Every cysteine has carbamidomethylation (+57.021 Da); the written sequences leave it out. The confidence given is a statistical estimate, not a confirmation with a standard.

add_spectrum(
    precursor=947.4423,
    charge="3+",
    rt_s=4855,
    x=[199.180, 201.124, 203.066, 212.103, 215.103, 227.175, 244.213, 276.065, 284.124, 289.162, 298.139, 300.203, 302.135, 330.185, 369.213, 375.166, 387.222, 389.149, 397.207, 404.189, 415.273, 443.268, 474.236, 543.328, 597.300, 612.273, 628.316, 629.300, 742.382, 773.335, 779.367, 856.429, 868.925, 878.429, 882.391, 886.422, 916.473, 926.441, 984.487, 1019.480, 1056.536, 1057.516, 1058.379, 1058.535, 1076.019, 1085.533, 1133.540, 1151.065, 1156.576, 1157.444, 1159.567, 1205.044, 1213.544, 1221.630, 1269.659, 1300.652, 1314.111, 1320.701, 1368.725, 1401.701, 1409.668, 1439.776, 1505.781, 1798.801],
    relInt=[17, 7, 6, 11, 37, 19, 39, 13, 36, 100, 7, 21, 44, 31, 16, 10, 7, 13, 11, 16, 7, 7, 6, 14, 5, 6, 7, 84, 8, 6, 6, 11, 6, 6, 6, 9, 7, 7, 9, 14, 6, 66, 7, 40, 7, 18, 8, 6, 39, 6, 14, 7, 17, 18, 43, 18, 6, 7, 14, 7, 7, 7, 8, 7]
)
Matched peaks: 201.124 = int(SI), 203.066 = int(DS), 215.103 = b2, 276.065 = int(CD), 284.124 = b3-H2O, 289.162 = y2, 302.135 = b3, 389.149 = int(ICD), 397.207 = b4-H2O, 404.189 = y3, 612.273 = y5-NH3, 629.300 = y5, 742.382 = y6, 856.429 = y7, 868.925 = y15²⁺, 926.441 = y16²⁺, 984.487 = y8, 1019.480 = y17²⁺, 1076.019 = y18²⁺, 1085.533 = y9, 1133.540 = y19²⁺, 1156.576 = y10, 1205.044 = y20-NH3²⁺, 1213.544 = y20²⁺, 1269.659 = y11, 1368.725 = y12, 1505.781 = y13
Peptide call: VDSICDLWDCAHVLATQNIPQN(+0.98)NR
Chance of being right: 0.95
PTMs: deamidation on N22
Chemical formula: C119H186N36O41S2
Calculated mass: 2839.3018 Da
Precursor error: +1.2 ppm
Intensity explained: 55%
Bond coverage: 19 of 23
Source protein: Acetyl-CoA synthetase, putative (EHI_178960, C4LUV9)
Residues: 275-298
Species: Entamoeba histolytica
Measured neutral mass: 2839.305 Da

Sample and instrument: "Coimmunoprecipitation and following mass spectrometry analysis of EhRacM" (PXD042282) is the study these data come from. Sample origin: Entamoeba histolytica HM-1:IMSS. Recorded for this sample: strain: HM-1:IMSS; material: trophozoites; genotype: empty vector (pEhEx-HA mock); treatment: DSP crosslinking; medium: BIS medium; extract: anti-HA co-immunoprecipitation eluate. Cleaved with trypsin. Spectrometer: Orbitrap Fusion Lumos.